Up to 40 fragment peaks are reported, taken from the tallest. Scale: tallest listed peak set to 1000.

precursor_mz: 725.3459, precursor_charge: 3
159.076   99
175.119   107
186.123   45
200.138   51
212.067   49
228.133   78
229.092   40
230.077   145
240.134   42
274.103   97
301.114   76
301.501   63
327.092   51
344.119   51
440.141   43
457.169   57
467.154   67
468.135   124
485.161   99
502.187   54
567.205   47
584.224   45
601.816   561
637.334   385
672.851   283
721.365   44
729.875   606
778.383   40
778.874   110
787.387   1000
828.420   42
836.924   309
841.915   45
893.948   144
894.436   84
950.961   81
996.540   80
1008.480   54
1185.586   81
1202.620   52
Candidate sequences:
* SADNNVDNAAPAAGAASGTTSRR, probable
Precursor mass error: +2.3 ppm
Cleavages seen: 10 of 22
Source protein: Transcription termination factor Rho (rho, A0ABY6IBZ3)
Organism: Streptomyces peucetius
Cleavage: one end was not made by the enzyme
Fragment matches: 175.119 y(1); 1202.620 y(13); 601.816 y(13)++; 637.334 y(14)++; 672.851 y(15)++; 729.875 y(16)++; 787.387 y(17)++; 836.924 y(18)++; 893.948 y(19)++; 950.961 y(20)++; 1008.480 y(21)++; 159.076 b(2); 274.103 b(3); 502.187 b(5); 1185.586 y(13)-NH3; 721.365 y(16)-NH3++; 778.383 y(17)-H2O++; 778.874 y(17)-NH3++; 485.161 b(5)-NH3; 584.224 b(6)-NH3; 229.092 NN internal; 230.077 DN internal; 240.134 AAP internal; 301.114 ADN internal; 344.119 DNN internal

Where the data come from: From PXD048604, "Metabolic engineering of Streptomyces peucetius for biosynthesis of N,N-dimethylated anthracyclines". The sample is from Streptomyces peucetius subsp. caesius. The peptides result from digestion with trypsin. Run on Q Exactive HF, fragmented with HCD.